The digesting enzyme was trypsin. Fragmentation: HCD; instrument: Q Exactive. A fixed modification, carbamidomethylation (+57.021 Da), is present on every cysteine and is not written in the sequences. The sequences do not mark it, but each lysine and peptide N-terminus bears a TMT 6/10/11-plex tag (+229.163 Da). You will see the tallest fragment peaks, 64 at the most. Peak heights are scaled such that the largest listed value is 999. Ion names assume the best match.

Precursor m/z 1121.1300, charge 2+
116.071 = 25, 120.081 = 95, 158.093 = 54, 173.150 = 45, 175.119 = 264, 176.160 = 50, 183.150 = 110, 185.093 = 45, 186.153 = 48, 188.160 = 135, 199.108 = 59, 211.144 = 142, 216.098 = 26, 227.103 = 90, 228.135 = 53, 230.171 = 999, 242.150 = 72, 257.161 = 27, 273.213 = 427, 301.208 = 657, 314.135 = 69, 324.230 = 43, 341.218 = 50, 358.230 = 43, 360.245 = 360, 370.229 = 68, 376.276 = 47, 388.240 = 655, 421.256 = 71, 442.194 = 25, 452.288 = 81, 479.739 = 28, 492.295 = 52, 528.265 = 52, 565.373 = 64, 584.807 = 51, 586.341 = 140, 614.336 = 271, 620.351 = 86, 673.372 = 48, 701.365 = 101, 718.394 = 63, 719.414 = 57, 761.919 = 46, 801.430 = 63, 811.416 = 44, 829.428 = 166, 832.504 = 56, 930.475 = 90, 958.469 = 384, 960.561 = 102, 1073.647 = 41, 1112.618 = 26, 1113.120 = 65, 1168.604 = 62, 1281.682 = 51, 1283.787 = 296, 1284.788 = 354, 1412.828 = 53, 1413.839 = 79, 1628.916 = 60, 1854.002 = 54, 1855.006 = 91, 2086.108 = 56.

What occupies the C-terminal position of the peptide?
Arginine, i.e. R.

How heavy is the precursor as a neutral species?
2240.245 Da, which is the difference m/z − 1.00728 multiplied by 2.

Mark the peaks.
175.119 -> y1, 421.256 -> y3, 492.295 -> y4, 620.351 -> y5, 719.414 -> y6, 832.504 -> y7, 960.561 -> y8, 1073.647 -> y9, 1283.787 -> y11, 1412.828 -> y12, 1854.002 -> y16, 301.208 -> b1, 388.240 -> b2, 614.336 -> b4, 701.365 -> b5, 829.428 -> b6, 958.469 -> b7, 1168.604 -> b9, 1281.682 -> b10, 158.093 -> y1-17, 257.161 -> y2-17, 370.229 -> b2-18, 811.416 -> b6-18, 273.213 -> a1, 360.245 -> a2, 586.341 -> a4, 673.372 -> a5, 801.430 -> a6, 930.475 -> a7, 1112.618 -> precursor-17^2, 183.150 -> PL-28 internal, 185.093 -> SP internal, 199.108 -> PE-28 internal, 211.144 -> PL internal, 216.098 -> SQ internal, 227.103 -> PE internal, 228.135 -> VQ internal, 242.150 -> IQ internal, 314.135 -> SPE internal, 324.230 -> PLI internal, 341.218 -> QLV internal, 442.194 -> PESQ internal, 452.288 -> PLIQ internal, 565.373 -> PLIQL internal, 120.081 -> F immonium, 230.171 -> tag ion, 1113.120 -> precursor-17^2 iso1, 1284.788 -> y11 iso1, 1413.839 -> y12 iso1, 1855.006 -> y16 iso1

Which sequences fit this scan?
- ASPESQEPLIQLVQAFVR: very strong, 99%

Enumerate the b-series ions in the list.
b1, b2, b4, b5, b6, b7, b9 and b10.

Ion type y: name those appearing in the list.
y1, y3, y4, y5, y6, y7, y8, y9, y11, y12 and y16.

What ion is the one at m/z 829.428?
The peak at m/z 829.428 belongs to b6, i.e. the first 6 residues (ASPESQ), charge 1+.

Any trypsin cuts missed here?
Missed sites: 0.